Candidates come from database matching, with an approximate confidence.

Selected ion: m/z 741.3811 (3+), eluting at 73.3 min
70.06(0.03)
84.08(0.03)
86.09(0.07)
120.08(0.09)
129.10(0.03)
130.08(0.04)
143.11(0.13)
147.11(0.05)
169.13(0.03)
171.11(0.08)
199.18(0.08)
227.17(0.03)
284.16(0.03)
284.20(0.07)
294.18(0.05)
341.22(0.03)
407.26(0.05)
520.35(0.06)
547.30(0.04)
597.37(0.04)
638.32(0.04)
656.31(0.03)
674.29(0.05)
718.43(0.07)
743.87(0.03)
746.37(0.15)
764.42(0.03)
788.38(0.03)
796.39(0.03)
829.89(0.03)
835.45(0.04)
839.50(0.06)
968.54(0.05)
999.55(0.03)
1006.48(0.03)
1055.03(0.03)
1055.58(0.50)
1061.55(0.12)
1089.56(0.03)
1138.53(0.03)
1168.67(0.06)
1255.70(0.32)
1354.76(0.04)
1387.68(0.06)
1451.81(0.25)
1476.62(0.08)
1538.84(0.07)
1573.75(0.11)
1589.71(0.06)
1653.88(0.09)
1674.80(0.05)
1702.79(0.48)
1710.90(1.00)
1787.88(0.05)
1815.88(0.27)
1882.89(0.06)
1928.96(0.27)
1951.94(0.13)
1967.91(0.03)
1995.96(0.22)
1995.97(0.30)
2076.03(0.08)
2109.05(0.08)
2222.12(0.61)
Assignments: 147.11 = y1 | 294.18 = y2 | 407.26 = y3 | 520.35 = y4 | 764.42 = y6 | 835.45 = y7 | 1061.55 = y9 | 1882.89 = y17 | 1995.96 = y18 | 2109.05 = y19 | 1055.03 = y19(2+) | 227.17 = b2 | 1387.68 = b13 | 1573.75 = b15 | 1702.79 = b16 | 1815.88 = b17 | 1928.96 = b18 | 2076.03 = b19 | 130.08 = y1-NH3 | 199.18 = a2 | 1674.80 = a16 | 1787.88 = a17 | 2222.12 = prec | 120.08 = imm(F)
Rank 1: IILELANGPTTPEADEILFK with a calcium ion in place of two protons (+37.947 Da) (unlocalised) - very likely, 90%
Source protein: Glutamate dehydrogenase (CPM_1207, A0A1N5V2F4)
Position in protein: 312-331
Species: Cuniculiplasma divulgatum

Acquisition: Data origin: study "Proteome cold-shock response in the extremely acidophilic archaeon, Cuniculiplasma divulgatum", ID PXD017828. The sample analysed here came from Cuniculiplasma divulgatum. The study asks how the acidophilic archaeon Cuniculiplasma divulgatum responds to a short cold shock. Triplicate exponential cultures grown at 37 °C were split; one half was placed at 0 °C for 3 h while the other half stayed at 37 °C, and intracellular proteomes were compared by label-free quantification. Experimental condition: strain: S5 (JCM 30642T); material: cells; medium: modified DSMZ medium 88. Digestion: trypsin.